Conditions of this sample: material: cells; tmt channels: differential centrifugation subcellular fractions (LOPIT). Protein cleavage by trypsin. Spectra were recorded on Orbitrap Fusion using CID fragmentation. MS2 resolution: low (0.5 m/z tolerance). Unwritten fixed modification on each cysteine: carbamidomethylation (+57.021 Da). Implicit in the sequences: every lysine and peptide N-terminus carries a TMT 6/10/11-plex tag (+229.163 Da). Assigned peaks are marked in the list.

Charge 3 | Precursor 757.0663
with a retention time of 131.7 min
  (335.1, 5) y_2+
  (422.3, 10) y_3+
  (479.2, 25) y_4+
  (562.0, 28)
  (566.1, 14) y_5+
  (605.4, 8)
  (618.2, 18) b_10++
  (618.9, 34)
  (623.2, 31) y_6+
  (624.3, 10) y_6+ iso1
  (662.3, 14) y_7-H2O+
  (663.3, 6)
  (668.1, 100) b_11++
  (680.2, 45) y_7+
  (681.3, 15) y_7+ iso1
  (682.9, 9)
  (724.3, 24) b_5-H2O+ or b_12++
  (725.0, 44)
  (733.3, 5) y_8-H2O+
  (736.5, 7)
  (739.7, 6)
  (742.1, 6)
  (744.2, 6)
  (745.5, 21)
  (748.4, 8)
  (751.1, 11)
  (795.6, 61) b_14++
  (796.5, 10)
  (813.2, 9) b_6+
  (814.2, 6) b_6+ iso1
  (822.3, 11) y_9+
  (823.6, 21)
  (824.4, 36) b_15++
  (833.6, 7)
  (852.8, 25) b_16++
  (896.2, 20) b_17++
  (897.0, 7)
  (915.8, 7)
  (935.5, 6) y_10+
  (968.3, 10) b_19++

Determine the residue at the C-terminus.
Arginine, written R.

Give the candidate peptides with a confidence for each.
  DNPEGAPLVLVLAAGGSGSCR [99%]